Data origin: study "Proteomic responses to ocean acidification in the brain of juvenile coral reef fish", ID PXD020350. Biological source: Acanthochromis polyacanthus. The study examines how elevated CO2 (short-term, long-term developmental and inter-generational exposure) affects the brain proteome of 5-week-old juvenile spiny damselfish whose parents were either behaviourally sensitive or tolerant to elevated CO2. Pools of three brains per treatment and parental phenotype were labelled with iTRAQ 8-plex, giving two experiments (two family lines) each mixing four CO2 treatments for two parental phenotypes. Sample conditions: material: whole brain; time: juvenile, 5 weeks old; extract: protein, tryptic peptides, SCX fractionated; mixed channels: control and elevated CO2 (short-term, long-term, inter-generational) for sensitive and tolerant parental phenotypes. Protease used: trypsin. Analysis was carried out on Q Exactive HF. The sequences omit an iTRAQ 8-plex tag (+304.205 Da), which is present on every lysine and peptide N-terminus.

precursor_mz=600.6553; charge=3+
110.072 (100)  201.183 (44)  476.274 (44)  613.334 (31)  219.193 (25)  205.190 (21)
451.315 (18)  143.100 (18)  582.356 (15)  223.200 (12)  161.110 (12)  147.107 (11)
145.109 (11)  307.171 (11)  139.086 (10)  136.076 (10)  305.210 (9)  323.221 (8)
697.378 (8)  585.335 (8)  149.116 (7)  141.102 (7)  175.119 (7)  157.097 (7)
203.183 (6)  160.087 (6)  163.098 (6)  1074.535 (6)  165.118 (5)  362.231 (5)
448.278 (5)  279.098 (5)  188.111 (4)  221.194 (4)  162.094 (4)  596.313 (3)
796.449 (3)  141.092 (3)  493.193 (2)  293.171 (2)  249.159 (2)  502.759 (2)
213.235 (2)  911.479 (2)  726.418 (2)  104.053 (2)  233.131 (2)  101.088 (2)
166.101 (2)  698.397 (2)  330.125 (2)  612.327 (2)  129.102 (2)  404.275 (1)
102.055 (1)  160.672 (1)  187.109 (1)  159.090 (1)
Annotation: 451.315 is y1 | 582.356 is y2 | 697.378 is y3 | 796.449 is y4 | 911.479 is y5 | 1074.535 is y6 | 362.231 is b1 | 476.274 is b2 | 613.334 is b3 | 307.171 is b3^2 | 726.418 is b4 | 502.759 is b6^2 | 596.313 is b3-17 | 448.278 is a2 | 585.335 is a3 | 279.098 is YD internal | 330.125 is DVD internal | 493.193 is YDVD internal | 104.053 is imm(M) | 110.072 is imm(H) | 136.076 is imm(Y) | 305.210 is tag ion
Top hit: GNHIYDVDMK
ID confidence: 99%
Lower-ranked matches: none in contention
PTMs: only the fixed ones; Calculated mass: 1798.9497 Da; Precursor error: -3.1 ppm; Explained intensity: 53%; Backbone bonds with an ion: 9 of 9; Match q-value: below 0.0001; Protein: Hemopexin (A0A3Q1EJR0); Residues: 387-396